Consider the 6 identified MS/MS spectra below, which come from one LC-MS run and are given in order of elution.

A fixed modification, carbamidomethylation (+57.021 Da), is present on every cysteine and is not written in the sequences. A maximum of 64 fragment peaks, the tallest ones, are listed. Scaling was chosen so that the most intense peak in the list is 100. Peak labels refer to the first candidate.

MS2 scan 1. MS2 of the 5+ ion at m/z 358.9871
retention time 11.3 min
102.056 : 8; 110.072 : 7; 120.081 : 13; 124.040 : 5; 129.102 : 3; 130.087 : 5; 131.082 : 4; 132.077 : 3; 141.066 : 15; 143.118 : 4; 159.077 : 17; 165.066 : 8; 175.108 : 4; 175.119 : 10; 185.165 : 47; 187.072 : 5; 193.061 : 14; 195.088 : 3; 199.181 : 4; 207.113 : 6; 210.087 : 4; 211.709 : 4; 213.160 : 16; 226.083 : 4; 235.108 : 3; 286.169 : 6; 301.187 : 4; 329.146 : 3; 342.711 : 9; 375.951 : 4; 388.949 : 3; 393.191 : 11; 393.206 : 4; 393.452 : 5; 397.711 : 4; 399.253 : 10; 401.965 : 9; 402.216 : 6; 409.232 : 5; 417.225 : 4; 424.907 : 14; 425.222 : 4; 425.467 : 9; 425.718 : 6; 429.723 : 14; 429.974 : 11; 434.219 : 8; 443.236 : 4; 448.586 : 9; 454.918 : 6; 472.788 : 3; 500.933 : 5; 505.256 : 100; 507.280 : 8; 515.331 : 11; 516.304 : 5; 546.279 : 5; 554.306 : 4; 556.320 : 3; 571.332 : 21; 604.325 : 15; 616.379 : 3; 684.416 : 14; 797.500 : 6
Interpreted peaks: 301.187 (y3 +PGK); 571.332 (y5 +NR); 286.169 (y5 2+); 684.416 (y6 +I); 342.711 (y6 2+); 797.500 (y7 +L); 399.253 (y7 2+); 472.788 (y8 2+ +F); 516.304 (y9 2+ +S); 409.232 (y11 3+ +GH); 454.918 (y12 3+ +H); 187.072 (b2 +GE); 129.102 (y1-H2O); 130.087 (y1-NH3); 554.306 (y5-NH3); 159.077 (a2); 425.222 (int NRPG); 102.056 (imm E); 110.072 (imm H); 120.081 (imm F)
Top hit: GENQHGHSFLINRPGK, 0.99
Formula: C77H119N27O23 | Calculated mass: 1789.8972 Da

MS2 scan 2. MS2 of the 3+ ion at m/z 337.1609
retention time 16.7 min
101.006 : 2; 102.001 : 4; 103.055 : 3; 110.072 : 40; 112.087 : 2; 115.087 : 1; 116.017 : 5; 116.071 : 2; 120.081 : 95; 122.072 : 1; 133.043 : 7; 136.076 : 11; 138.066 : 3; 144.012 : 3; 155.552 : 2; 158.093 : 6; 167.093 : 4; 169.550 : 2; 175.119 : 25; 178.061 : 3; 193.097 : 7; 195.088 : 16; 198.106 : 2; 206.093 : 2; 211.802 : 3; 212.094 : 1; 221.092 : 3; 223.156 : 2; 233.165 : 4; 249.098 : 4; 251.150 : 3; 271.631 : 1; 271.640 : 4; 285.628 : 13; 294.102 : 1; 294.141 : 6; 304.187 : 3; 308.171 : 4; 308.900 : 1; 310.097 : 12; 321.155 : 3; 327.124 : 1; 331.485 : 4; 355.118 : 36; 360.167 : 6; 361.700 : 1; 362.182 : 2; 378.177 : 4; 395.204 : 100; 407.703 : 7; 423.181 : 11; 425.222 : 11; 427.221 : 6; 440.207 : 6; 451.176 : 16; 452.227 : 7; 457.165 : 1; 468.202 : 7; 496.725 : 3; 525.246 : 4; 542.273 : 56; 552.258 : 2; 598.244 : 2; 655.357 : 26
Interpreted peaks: 175.119 (y1 +R); 395.204 (y3 +GY); 198.106 (y3 2+); 542.273 (y4 +F); 271.640 (y4 2+); 655.357 (y5 +L); 425.222 (y7 2+ +GH); 355.118 (b3 +CGH); 178.061 (b3 2+); 468.202 (b4 +L); 158.093 (y1-NH3); 321.155 (y2-NH3); 378.177 (y3-NH3); 525.246 (y4-NH3); 133.043 (a1); 327.124 (a3); 440.207 (a4); 331.485 (precursor-NH3 3+); 167.093 (int GH-CO); 193.097 (int GY-CO); 195.088 (int GH); 221.092 (int GY); 223.156 (int HL-CO); 251.150 (int HL); 308.171 (int GHL); 110.072 (imm H); 112.087 (imm R-NH3); 120.081 (imm F); 136.076 (imm Y)
Top hit: CGHLFGYR, 0.98
Formula: C45H64N14O11S | Calculated mass: 1008.4600 Da

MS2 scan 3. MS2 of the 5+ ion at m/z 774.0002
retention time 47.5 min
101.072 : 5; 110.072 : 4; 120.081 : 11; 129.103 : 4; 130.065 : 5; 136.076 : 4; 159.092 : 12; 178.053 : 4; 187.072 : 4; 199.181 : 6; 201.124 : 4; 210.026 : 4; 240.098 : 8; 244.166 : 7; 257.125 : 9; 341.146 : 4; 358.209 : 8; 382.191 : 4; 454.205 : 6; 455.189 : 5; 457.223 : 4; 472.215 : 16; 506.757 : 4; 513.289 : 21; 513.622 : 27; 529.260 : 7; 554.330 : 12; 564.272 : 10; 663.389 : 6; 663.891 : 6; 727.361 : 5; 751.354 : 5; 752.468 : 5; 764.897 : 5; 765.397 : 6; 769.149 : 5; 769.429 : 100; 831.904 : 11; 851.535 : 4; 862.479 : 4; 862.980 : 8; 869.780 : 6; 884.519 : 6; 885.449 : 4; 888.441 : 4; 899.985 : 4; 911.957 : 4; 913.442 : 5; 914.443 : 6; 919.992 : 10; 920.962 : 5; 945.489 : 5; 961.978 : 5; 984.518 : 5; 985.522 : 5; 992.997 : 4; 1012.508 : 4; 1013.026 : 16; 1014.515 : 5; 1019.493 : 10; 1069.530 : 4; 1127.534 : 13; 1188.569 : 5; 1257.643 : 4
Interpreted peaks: 244.166 (y2 +PK); 358.209 (y3 +N); 554.330 (y5 +PV); 752.468 (y7 +VV); 851.535 (y8 +V); 663.389 (y12 2+); 769.429 (y14 2+ +PD); 513.289 (y14 3+); 862.479 (y16 2+ +SV); 919.992 (y17 2+ +D); 984.518 (y18 2+ +E); 1013.026 (y19 2+ +G); 201.124 (b2 +LS); 1014.515 (b17 2+); 129.103 (y1-H2O); 187.072 (int GE); 110.072 (imm H); 120.081 (imm F); 159.092 (imm W); 513.622 (y14 3+ M+1); 663.891 (y12 2+ M+1); 862.980 (y16 2+ M+1)
Top hit: LSEKIM(ox)HFPTWVDLKGEDSVPDTVHHVVVPVNPK, 0.90
Formula: C176H273N45O51S | Calculated mass: 3864.9873 Da

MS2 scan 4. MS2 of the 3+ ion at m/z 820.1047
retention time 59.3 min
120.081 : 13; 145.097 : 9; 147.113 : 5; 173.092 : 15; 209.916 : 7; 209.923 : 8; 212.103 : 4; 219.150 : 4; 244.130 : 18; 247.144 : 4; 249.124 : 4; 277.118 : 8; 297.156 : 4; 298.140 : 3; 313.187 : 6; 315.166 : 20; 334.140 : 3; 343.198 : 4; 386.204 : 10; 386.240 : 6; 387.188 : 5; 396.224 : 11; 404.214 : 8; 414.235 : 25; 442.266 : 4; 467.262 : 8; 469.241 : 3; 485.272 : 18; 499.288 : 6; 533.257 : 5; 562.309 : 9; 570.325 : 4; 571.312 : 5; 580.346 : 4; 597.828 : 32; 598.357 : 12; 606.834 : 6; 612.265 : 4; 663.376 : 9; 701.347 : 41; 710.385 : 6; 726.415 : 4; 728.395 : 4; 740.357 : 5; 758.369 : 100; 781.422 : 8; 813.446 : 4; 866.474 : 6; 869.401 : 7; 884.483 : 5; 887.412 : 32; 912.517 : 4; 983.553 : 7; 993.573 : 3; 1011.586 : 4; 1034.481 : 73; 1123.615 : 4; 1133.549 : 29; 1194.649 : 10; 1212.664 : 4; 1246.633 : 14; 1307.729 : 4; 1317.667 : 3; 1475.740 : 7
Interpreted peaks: 147.113 (y1 +K); 404.214 (y3 +QE); 533.257 (y4 +E); 701.347 (y6 +PA); 758.369 (y7 +G); 887.412 (y8 +E); 1034.481 (y9 +F); 1133.549 (y10 +V); 1246.633 (y11 +L); 1317.667 (y12 +A); 1475.740 (y14 +GT); 173.092 (b2 +TA); 244.130 (b3 +A); 315.166 (b4 +A); 414.235 (b5 +V); 485.272 (b6 +A); 598.357 (b7 +I); 726.415 (b8 +Q); 813.446 (b9 +S); 884.483 (b10 +A); 983.553 (b11 +V); 1212.664 (b14 +GTA); 386.204 (y3-H2O); 387.188 (y3-NH3); 740.357 (y7-H2O); 869.401 (y8-H2O); 297.156 (b4-H2O); 396.224 (b5-H2O); 467.262 (b6-H2O); 580.346 (b7-H2O); 866.474 (b10-H2O); 1123.615 (b13-H2O); 1194.649 (b14-H2O); 1307.729 (b15-H2O); 145.097 (a2); 386.240 (a5); 219.150 (int VF-CO); 247.144 (int VF); 249.124 (int FE-CO); 277.118 (int FE); 298.140 (int PAE); 313.187 (int AIQ); 334.140 (int FEG); 343.198 (int GTAL); 120.081 (imm F)
Top hit: TAAAVAIQSAVGTALVFEGPAEQEK, 0.99
Formula: C108H176N28O37 | Calculated mass: 2457.2751 Da

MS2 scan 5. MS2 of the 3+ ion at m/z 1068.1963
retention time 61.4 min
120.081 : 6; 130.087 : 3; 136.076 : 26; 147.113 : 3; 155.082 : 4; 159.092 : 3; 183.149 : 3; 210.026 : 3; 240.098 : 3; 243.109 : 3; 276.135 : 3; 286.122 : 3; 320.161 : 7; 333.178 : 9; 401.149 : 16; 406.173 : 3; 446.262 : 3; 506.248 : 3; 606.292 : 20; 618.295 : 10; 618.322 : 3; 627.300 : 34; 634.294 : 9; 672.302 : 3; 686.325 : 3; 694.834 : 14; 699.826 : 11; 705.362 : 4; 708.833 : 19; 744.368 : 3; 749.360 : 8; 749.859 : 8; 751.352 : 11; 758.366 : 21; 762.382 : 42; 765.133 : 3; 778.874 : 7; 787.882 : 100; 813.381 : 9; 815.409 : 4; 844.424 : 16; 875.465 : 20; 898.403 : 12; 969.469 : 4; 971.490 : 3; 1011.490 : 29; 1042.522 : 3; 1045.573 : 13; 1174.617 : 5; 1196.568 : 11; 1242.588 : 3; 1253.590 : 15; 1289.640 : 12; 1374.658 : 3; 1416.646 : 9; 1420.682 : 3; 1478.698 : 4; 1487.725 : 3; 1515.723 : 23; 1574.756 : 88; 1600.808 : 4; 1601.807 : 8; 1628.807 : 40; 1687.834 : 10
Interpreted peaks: 147.113 (y1 +K); 333.178 (y3 +GE); 446.262 (y4 +I); 606.292 (y5 +C); 705.362 (y6 +V); 762.382 (y7 +G); 875.465 (y8 +L); 1045.573 (y10 +GL); 1174.617 (y11 +E); 1289.640 (y12 +D); 1420.682 (y13 +M); 1574.756 (y15 +PG); 787.882 (y15 2+); 1687.834 (y16 +I); 844.424 (y16 2+); 634.294 (b5); 898.403 (b7 +TY); 1011.490 (b8 +I); 506.248 (b8 2+); 1196.568 (b10 +GQ); 1253.590 (b11 +G); 627.300 (b11 2+); 1416.646 (b12 +Y); 708.833 (b12 2+); 1515.723 (b13 +V); 758.366 (b13 2+); 1628.807 (b14 +I); 130.087 (y1-NH3); 744.368 (y7-H2O); 778.874 (y15-H2O 2+); 618.295 (b11-H2O 2+); 699.826 (b12-H2O 2+); 749.360 (b13-H2O 2+); 749.859 (b13-NH3 2+); 1487.725 (a13); 1600.808 (a14); 155.082 (int PG); 243.109 (int GQG); 286.122 (int PGM); 320.161 (int GYV); 401.149 (int PGMD); 406.173 (int GQGY); 120.081 (imm F); 136.076 (imm Y); 1601.807 (a14 M+1)
Top hit: NRTFDTYIGQGYVIPGMDEGLLGVCIGEK, 0.99
Formula: C141H220N36O45S2 | Calculated mass: 3201.5475 Da

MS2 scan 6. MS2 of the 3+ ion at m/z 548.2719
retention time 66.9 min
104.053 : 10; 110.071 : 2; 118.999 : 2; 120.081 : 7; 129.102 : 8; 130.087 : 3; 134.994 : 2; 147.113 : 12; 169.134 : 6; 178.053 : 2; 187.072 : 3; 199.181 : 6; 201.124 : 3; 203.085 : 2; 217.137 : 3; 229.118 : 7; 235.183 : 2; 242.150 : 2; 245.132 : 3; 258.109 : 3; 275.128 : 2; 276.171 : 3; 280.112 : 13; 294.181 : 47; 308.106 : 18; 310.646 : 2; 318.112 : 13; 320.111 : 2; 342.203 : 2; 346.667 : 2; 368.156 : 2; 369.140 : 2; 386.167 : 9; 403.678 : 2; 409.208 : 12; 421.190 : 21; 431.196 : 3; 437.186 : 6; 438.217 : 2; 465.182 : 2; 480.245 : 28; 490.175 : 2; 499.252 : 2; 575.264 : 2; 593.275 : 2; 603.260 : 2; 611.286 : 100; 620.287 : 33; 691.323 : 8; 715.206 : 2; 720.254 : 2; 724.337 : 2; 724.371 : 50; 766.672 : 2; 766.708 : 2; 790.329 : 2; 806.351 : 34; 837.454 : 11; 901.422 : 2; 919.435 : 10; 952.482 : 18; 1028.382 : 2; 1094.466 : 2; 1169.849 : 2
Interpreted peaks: 147.113 (y1 +K); 294.181 (y2 +F); 409.208 (y3 +D); 480.245 (y4 +A); 611.286 (y5 +M); 724.371 (y6 +L); 837.454 (y7 +L); 952.482 (y8 +D); 308.106 (b2 +CF); 421.190 (b3 +I); 620.287 (b5 +QA); 691.323 (b6 +A); 806.351 (b7 +D); 919.435 (b8 +L); 129.102 (y1-H2O); 130.087 (y1-NH3); 276.171 (y2-H2O); 593.275 (y5-H2O); 603.260 (b5-NH3); 901.422 (b8-H2O); 280.112 (a2); 187.072 (int AD); 201.124 (int DL-CO); 203.085 (int MA); 217.137 (int LM-CO); 229.118 (int DL); 242.150 (int IQ); 245.132 (int LM); 258.109 (int AAD); 318.112 (int MAD); 342.203 (int DLL); 386.167 (int QAAD); 431.196 (int LMAD); 465.182 (int MADF); 104.053 (imm M); 120.081 (imm F)
Top hit: CFIQAADLLMADFK, 0.99
Formula: C74H115N17O21S2 | Calculated mass: 1641.7895 Da

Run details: The sample under study is from Homo sapiens. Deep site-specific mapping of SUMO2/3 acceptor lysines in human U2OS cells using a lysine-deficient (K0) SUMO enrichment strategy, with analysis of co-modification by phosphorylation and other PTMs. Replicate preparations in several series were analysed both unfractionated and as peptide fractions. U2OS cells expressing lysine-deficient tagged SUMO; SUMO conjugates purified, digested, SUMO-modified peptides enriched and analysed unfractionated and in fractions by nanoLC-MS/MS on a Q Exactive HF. Sample details: strain: U2OS; material: cells; method: Q Exactive HF; fraction: F5. enzyme=trypsin. The spectra were recorded with HCD fragmentation.